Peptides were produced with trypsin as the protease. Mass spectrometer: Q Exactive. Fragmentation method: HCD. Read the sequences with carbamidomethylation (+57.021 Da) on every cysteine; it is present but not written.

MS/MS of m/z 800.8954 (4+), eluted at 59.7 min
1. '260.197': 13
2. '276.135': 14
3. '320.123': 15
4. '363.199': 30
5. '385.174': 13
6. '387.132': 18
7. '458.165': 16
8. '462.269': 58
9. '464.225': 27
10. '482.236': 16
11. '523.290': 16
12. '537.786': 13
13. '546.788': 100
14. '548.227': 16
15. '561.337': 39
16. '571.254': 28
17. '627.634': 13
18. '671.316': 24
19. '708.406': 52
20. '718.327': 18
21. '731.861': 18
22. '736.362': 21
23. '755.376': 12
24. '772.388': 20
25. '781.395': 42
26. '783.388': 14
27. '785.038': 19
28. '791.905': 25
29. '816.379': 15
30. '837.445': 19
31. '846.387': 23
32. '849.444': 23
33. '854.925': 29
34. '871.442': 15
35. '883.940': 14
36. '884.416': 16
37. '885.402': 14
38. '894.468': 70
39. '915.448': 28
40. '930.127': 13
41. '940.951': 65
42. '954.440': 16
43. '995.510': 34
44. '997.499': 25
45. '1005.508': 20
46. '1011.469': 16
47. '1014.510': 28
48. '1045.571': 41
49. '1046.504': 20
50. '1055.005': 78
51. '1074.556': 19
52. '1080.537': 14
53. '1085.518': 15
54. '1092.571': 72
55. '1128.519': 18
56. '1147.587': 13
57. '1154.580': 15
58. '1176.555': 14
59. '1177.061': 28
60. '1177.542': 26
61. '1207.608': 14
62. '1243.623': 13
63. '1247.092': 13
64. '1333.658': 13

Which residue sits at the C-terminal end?
R, arginine.

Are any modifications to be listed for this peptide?
The answer is no.

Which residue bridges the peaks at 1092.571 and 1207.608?
Gap: 115.037 | Match: aspartate (D) | Residue mass: 115.027

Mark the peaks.
363.20 y3; 462.27 y4; 561.34 y5; 708.41 y6; 837.45 y7; 894.47 y8; 995.51 y9; 1092.57 y10; 546.79 y10++; 1207.61 y11; 482.24 b4; 731.86 b13++; 781.40 b14++; 854.93 b15++; 940.95 b17++; 627.63 b17+++; 997.50 b18++; 1055.01 b19++; 1247.09 b23++; 1074.56 y10-H2O; 537.79 y10-H2O++; 464.23 b4-H2O; 772.39 b14-H2O++; 1046.50 b19-NH3++; 320.12 int FGD; 385.17 int PTGE

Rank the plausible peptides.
{"TDKHPPKNWGDVSVFGDLDPTGEFVVSTR": "very strong"}

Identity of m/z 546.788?
m/z 546.788 is due to y10++, that is, the last 10 residues (PTGEFVVSTR), charge 2+.

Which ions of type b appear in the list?
b4, b13, b14, b15, b17, b18, b19 and b23.

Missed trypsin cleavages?
Missed cleavage count: 2; located after K3 and K7.

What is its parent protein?
arginine kinase (PSYICH_LOCUS4145, A0A9P0CNS8), residues 96 to 124.